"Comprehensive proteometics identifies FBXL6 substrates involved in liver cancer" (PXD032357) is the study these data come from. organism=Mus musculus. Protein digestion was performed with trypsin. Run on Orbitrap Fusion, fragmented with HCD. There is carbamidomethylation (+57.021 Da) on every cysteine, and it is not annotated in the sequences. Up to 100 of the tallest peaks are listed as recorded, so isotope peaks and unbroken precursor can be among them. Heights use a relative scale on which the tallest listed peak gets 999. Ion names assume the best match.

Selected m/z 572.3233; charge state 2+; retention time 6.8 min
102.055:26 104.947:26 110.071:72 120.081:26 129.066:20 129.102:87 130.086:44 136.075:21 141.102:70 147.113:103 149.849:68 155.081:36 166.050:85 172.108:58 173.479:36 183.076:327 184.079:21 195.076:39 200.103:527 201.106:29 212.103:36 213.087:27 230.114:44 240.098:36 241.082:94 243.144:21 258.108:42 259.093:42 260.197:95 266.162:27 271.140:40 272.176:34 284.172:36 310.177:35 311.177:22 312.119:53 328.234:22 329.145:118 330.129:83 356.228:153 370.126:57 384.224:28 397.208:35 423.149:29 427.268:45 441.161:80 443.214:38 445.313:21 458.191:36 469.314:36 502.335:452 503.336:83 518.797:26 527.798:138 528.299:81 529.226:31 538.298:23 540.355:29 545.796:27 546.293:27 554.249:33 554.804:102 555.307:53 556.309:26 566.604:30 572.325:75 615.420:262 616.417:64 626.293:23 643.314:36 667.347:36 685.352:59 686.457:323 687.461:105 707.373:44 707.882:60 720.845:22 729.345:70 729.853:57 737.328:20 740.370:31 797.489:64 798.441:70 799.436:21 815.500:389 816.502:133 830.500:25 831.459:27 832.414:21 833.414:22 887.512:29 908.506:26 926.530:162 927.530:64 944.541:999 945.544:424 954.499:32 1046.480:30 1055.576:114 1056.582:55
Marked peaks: y1 +K = 147.113, y2 +L = 260.197, y3 +K[GG] = 502.335, y4 +I = 615.420, y5 +A = 686.457, y6 +E = 815.500, y7 +E = 944.541, b2 +AQ = 200.103, b3 +E = 329.145, b4 +E = 458.191, b5 +A = 529.226, y1-H2O = 129.102, y1-NH3 = 130.086, y6-H2O = 797.489, y7-H2O = 926.530, y8-NH3 = 1055.576, y8-H2O^2+ = 527.798, b2-NH3 = 183.076, b3-NH3 = 312.119, b4-NH3 = 441.161, a2 = 172.108, p^2+ = 572.325, internal-QE-CO = 230.114, internal-QE-H2O = 240.098, internal-EE-H2O = 241.082, internal-QE = 258.108, internal-EE = 259.093, internal-IK[GG]-CO = 328.234, internal-EEA = 330.129, internal-IK[GG] = 356.228, internal-AIK[GG] = 427.268, internal-EEAI = 443.214, internal-IK[GG]L = 469.314, internal-EAIK[GG] = 556.309, imm. E = 102.055, b2-NH3 13C = 184.079, b2 13C = 201.106, y3 13C = 503.336, y8-H2O^2+ 13C = 528.299, y5 13C = 687.461, y6 13C = 816.502, y7-H2O 13C = 927.530, y7 13C = 945.544, y8-NH3 13C = 1056.582
Sequence: AQEEAIK[GG]LK - 99%
Modified residues: a diglycine remnant of ubiquitin on K7 | Elemental formula: C49H86N14O17 | Share of listed intensity explained: 75% | Cleavages seen: 7 of 8 | Source protein: Intercellular adhesion molecule 1 (Icam1, P13597) | Taxon: Mus musculus | Observed mass: 1142.632 Da | Order not shown by the fragments: A1-Q2